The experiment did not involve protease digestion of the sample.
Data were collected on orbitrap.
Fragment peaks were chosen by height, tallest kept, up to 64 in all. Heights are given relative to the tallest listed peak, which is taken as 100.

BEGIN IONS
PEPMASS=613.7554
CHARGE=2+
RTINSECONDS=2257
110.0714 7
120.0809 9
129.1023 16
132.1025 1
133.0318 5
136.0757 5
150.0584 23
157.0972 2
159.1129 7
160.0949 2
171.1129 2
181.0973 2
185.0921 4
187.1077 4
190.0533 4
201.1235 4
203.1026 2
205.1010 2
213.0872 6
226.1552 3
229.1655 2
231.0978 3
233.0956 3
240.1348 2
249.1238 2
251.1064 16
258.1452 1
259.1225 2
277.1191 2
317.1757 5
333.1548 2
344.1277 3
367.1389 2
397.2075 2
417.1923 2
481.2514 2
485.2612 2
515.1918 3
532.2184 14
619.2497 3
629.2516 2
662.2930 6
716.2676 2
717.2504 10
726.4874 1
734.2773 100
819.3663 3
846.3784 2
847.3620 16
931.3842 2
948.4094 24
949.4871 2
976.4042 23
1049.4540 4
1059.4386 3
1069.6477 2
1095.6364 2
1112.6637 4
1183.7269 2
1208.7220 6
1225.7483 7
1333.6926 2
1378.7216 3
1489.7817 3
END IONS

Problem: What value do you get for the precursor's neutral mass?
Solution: M = (m/z − 1.00728) × 2 = 1225.496 Da.

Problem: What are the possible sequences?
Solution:
1) REMDSDIETM (99%)

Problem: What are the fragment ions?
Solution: y1 at 150.0584, internal-ET-CO at 203.1026, internal-ET-H2O at 213.0872, internal-ET at 231.0978, y2-H2O at 233.0956, y2 at 251.1064, b3 at 417.1923, b4-NH3 at 515.1918, b4 at 532.2184, b5 at 619.2497, b6-H2O at 716.2676, b6-NH3 at 717.2504, b6 at 734.2773, a7 at 819.3663, b7 at 847.3620, a8 at 948.4094, b8 at 976.4042, b9-H2O at 1059.4386

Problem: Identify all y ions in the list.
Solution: y1 and y2.